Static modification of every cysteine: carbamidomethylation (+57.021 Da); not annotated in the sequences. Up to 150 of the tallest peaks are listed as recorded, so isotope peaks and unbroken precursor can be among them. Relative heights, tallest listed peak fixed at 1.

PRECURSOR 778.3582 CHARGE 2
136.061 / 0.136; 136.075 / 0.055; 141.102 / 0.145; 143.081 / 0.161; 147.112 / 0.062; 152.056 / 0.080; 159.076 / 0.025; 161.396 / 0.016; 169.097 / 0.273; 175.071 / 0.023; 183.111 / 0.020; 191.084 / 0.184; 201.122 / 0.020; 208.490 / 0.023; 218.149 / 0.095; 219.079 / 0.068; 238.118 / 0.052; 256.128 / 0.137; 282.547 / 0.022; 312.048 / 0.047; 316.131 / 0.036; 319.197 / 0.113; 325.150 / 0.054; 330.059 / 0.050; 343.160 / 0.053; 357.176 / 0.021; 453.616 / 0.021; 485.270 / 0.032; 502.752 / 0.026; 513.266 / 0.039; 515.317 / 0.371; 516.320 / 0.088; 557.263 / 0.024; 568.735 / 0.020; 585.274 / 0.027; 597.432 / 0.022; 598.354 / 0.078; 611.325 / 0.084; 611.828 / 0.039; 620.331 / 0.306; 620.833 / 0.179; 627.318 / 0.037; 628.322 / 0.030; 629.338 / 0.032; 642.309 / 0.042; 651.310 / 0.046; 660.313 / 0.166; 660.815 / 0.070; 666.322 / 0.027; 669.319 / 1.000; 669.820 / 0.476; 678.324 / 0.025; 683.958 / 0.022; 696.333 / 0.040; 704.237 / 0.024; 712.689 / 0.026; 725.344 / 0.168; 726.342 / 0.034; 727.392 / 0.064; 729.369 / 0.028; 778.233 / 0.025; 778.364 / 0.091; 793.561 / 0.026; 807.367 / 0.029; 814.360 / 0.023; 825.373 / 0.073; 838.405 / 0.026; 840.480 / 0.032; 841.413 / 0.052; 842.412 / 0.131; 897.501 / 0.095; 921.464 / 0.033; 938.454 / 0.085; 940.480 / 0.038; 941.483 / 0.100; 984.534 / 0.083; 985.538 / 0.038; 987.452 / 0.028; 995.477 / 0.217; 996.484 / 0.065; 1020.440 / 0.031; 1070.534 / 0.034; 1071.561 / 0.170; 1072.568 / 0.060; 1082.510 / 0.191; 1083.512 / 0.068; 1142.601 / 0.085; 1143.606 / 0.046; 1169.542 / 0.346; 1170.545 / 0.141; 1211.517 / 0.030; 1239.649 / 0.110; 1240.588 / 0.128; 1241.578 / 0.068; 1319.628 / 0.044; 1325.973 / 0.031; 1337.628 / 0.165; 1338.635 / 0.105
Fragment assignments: int PA-28 = 141.102; y1 = 147.112; int AS = 159.076; int PA = 169.097; int SS = 175.071; a2 = 191.084; y2-17 = 201.122; y2 = 218.149; b2 = 219.079; int PAS-18 = 238.118; int PAS = 256.128; b3 = 316.131; y3 = 319.197; int PASS = 343.160; int PASSGL = 513.266; y5 = 515.317; y5 iso1 = 516.320; y11^2+ = 585.274; y6-98 = 598.354; y13-98^2+ = 620.331; y13-98^2+ iso1 = 620.833; y13-18^2+ = 660.313; y13-18^2+ iso1 = 660.815; y13^2+ = 669.319; y13^2+ iso1 = 669.820; y6-18 = 678.324; y6 = 696.333; y7-98 = 727.392; p-98^2+ = 729.369; p^2+ = 778.364; y7-18 = 807.367; y7 = 825.373; y8-98 = 840.480; y9-98 = 897.501; y8 = 938.454; y10-98 = 984.534; y10-98 iso1 = 985.538; y9 = 995.477; y9 iso1 = 996.484; y11-98 = 1071.561; y11-98 iso1 = 1072.568; y10 = 1082.510; y10 iso1 = 1083.512; y12-98 = 1142.601; y12-98 iso1 = 1143.606; y11 = 1169.542; y11 iso1 = 1170.545; y13-98 = 1239.649; y12 = 1240.588; y12 iso1 = 1241.578; y13-18 = 1319.628; y13 = 1337.628; y13 iso1 = 1338.635
Candidates, best first:
* SMPASSGLET[Phospho]PVTAK, probability 0.99
Modified residues: phosphorylation on T10
Order taken from the database: S1-M2, P11-V12

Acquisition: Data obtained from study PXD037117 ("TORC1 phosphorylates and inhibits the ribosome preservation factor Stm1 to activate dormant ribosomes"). The study's record names Saccharomyces cerevisiae and Homo sapiens. Which instrument? Orbitrap Fusion Lumos.